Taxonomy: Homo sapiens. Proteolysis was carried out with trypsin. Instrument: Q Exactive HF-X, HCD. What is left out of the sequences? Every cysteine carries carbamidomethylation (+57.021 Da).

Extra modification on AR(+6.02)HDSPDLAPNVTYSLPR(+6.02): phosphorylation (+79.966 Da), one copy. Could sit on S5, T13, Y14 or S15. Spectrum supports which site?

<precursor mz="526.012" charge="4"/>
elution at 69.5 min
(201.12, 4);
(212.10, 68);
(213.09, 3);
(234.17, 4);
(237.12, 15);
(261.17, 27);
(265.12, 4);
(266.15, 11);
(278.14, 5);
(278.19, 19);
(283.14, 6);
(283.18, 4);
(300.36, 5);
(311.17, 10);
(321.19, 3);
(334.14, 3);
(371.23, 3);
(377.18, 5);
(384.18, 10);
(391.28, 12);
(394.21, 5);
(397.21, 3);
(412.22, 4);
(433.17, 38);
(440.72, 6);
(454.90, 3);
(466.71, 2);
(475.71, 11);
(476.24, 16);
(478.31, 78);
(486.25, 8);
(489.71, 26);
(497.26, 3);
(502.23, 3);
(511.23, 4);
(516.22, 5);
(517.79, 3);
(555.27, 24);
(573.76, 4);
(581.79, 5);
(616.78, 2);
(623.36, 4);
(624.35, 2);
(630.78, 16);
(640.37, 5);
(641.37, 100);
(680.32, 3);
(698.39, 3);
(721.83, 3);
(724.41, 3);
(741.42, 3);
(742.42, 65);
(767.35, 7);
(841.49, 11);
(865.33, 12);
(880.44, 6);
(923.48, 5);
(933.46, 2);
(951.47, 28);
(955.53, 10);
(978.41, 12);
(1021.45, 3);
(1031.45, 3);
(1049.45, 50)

Looking at b7++ at 433.17, y6 at 742.42 and b9 at 1049.45, the match is with S5, not with T13. Fits S5, not Y14: y5 at 641.37, y6 at 742.42 and b9 at 1049.45. Checked against y4 at 478.31, y5 at 641.37 and y6 at 742.42: S5 fits, no fit for S15. The site turns out to be S5: AR(+6.02)HDS(+79.97)PDLAPNVTYSLPR(+6.02).

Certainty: 0.99
Matched peaks: int(VT) (201.12); int(PN) (212.10); int(PD) (213.09); b2 (234.17); int(TY-CO) (237.12); y2-NH3 (261.17); int(TY) (265.12); b5-H3PO4++ (278.14); y2 (278.19); int(APN) (283.14); int(PNV) (311.17); y5++ (321.19); b3 (371.23); b7-H3PO4++ (384.18); y3 (391.28); int(PDLA) (397.21); int(PNVT) (412.22); b7++ (433.17); b8-H3PO4++ (440.72); b9-H3PO4++ (476.24); y4 (478.31); b4 (486.25); b8++ (489.71); b9-H2O++ (516.22); y9-H2O++ (517.79); b5-H3PO4 (555.27); b10++ (573.76); b11-H3PO4++ (581.79); y5-H2O (623.36); b11++ (630.78); y5 (641.37); b12++ (680.32); b13-H2O++ (721.83); y6-H2O (724.41); y6 (742.42); b7-H3PO4 (767.35); y7 (841.49); b7 (865.33); b8-H3PO4 (880.44); b9-H3PO4 (951.47); y8 (955.53); b8 (978.41); a9 (1021.45); b9-H2O (1031.45); b9 (1049.45)